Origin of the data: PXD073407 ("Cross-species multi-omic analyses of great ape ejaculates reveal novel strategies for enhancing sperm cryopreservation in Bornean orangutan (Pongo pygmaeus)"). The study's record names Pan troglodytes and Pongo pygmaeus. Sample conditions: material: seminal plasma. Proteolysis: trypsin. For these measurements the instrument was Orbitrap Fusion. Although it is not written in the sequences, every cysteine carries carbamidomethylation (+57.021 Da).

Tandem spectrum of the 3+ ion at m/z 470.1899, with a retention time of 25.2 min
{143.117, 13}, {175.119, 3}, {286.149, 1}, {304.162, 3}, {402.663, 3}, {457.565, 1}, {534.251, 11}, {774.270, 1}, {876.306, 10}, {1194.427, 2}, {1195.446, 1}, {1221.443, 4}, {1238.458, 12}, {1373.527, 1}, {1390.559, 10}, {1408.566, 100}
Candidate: GISSQYSNTEER plus a calcium ion in place of two protons (+37.947 Da), site not determined
Reliability: toss-up
Annotated peaks:
175.119	y(1)
304.162	y(2)
1238.458	y(10)
286.149	y(2)-H2O
1221.443	y(10)-NH3
143.117	a(2)
1408.566	precursor